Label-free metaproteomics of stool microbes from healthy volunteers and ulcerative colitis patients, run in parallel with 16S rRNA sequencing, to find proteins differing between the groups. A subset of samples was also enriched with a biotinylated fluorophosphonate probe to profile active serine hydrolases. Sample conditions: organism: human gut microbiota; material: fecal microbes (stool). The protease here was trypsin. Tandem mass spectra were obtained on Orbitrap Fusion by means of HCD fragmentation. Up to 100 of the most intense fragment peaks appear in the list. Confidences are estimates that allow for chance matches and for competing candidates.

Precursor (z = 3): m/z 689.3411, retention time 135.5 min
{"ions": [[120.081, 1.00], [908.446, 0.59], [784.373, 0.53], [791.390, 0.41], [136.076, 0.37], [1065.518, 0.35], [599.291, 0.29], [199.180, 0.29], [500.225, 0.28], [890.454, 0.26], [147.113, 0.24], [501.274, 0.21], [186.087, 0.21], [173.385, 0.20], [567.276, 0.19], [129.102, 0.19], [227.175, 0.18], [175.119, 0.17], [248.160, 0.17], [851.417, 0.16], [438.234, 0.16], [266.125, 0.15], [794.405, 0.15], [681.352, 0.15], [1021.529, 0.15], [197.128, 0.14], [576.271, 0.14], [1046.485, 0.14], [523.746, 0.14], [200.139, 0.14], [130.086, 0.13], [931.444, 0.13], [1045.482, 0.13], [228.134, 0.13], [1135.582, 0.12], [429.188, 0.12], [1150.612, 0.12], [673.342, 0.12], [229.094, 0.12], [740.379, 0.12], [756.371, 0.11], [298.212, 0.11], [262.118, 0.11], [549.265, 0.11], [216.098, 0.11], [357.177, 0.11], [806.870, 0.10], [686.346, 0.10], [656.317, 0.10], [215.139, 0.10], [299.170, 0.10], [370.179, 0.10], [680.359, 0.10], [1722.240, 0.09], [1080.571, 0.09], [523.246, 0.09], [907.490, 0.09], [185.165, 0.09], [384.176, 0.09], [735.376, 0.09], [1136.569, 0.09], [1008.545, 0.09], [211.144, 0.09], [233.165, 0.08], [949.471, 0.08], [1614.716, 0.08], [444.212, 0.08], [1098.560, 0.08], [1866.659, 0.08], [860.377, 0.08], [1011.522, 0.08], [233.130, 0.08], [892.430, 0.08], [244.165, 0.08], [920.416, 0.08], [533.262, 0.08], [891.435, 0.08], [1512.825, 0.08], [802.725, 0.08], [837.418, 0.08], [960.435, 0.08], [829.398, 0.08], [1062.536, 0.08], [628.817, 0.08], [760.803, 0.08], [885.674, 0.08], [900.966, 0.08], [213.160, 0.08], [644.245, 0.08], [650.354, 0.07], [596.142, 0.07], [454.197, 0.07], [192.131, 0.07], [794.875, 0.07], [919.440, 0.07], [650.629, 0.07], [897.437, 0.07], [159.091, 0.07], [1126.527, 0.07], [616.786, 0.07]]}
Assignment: AGHYAVGQFNINNLEW(+3.99)TK - highly likely, 90%
PTMs: oxidation to kynurenine on W16
Theoretical neutral mass: 2065.0017 Da
Mass error: -0.1 ppm
Bond coverage: 15 of 17
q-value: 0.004
Observed mass: 2065.001 Da
Order not shown by the fragments: A1-H3
Assigned peaks: 120.081: imm(F); 908.446: y7; 784.373: b8; 136.076: imm(Y); 599.291: b6; 500.225: b5; 147.113: y1; 186.087: int(GQ); 567.276: y4; 129.102: y1-H2O; 248.160: y2; 438.234: y3; 266.125: b3; 794.405: y6; 1021.529: y8; 1046.485: b10 isotope; 200.139: int(NI-CO); 130.086: y1-NH3; 931.444: b9; 1045.482: b10; 228.134: int(NI); 1135.582: y9; 429.188: b4; 229.094: int(NN); 262.118: int(FN); 549.265: y4-H2O; 357.177: int(NLE); 656.317: b7; 680.359: y5; 523.246: b10++; 384.176: b8-NH3++; 892.430: y15-NH3++; 159.091: imm(W)